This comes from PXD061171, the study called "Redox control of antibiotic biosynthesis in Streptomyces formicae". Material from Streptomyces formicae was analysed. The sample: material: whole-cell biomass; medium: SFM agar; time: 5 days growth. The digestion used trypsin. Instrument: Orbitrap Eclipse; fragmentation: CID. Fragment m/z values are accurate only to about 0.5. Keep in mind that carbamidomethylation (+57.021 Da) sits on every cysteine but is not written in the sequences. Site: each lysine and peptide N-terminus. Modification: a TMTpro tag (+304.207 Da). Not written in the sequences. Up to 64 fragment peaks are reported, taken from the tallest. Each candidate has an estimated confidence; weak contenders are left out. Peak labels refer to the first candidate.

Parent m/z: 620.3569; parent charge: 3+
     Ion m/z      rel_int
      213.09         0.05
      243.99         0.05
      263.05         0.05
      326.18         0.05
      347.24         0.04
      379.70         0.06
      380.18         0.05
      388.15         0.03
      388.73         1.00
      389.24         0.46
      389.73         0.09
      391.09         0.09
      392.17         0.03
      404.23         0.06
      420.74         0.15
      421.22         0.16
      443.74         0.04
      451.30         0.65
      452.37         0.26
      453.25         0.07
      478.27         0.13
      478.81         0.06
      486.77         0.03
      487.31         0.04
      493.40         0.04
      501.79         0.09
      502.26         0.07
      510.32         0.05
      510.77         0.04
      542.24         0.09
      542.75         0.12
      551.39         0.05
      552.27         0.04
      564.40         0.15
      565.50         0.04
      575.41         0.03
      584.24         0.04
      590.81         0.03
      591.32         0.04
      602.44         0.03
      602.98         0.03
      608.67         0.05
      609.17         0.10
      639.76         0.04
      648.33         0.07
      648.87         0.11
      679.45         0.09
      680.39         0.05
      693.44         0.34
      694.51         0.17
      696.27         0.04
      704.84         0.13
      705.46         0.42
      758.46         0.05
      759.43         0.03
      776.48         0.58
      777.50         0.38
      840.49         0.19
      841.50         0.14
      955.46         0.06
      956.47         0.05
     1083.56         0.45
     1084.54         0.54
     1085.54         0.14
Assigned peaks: 388.73 (y4 2+) | 404.23 (b1) | 421.22 (b5 2+) | 451.30 (y1) | 452.37 (y1 13C) | 478.27 (b6 2+) | 510.32 (y6 2+) | 542.75 (b7 2+) | 551.39 (b2) | 564.40 (y2) | 565.50 (y2 13C) | 590.81 (b8 2+) | 648.33 (b9 2+) | 679.45 (y3) | 693.44 (b4) | 694.51 (b4 13C) | 704.84 (b10 2+) | 758.46 (y4-H2O) | 776.48 (y4) | 777.50 (y4 13C) | 840.49 (b5) | 955.46 (b6) | 1083.56 (b7)
Likeliest peptide: VFAAFDQPDLK
Estimated confidence: almost certain, 99%
Competing matches: none close
Mods: only the fixed ones | Formula: C75[13C]14H137N15[15N]4O23 | Calculated monoisotopic mass: 1858.0486 Da | Intensity explained: 58% | Cleavages seen: 9 of 10 | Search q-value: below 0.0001 | Order taken from the database: none